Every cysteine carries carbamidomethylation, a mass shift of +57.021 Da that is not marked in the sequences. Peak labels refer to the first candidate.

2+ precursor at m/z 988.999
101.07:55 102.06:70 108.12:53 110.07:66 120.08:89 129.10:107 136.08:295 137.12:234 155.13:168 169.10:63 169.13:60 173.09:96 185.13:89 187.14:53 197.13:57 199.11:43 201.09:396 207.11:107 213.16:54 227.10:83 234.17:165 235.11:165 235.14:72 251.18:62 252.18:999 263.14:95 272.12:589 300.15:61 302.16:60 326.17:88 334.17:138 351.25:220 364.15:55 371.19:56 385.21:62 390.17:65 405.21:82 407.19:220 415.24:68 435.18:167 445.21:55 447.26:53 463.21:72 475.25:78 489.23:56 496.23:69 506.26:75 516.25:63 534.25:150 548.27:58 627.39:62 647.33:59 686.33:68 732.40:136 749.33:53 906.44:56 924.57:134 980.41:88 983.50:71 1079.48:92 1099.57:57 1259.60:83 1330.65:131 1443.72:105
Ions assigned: y1 +K[Label:13C(6)15N(2)] 155.13; y2 +P 252.18; y3 +V 351.25; y5 +YL 627.39; y9 1099.57; y10 +C 1259.60; y11 +A 1330.65; y12 +L 1443.72; b2 +AE 201.09; b3 +A 272.12; b4 +Y 435.18; b5 +V 534.25; b6 +L 647.33; y1-18 137.12; y2-18 234.17; b5-18 516.25; a2 173.09; a4 407.19; a5 506.26; VP-28 internal 169.13; LA internal 185.13; VP internal 197.13; AY-28 internal 207.11; VL internal 213.16; AY internal 235.11; YV-28 internal 235.14; YV internal 263.14; AYV internal 334.17; EAY internal 364.15; QYL internal 405.21; AYVL internal 447.26; EAYV internal 463.21; imm(Q) 101.07; imm(E) 102.06; imm(Y) 136.08
Plausible peptides: {"AEAYVLACTDQQYLVPK[Label:13C(6)15N(2)]": "99%"}
Elemental formula: C82[13C]6H137N19[15N]2O28S | Theoretical neutral mass: 1975.9805 Da | Share of listed intensity explained: 73% | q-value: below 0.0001 | Protein match: DNA-directed RNA polymerase I subunit RPA1 (POLR1A, O95602) | Protein positions: 606-622 | Precursor neutral mass: 1975.983 Da

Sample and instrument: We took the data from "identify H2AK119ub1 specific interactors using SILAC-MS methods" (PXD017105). Sampled organism(s): Homo sapiens. Experimental condition: strain: HEK293T; material: nuclear extract pull-down; extract: mononucleosome pull-down, in-gel digest; bait: H2AK119ub1 mononucleosome and unmodified H2A mononucleosome mixed. The sample was digested using trypsin. The measurements used Q Exactive as the mass spectrometer and HCD for fragmentation.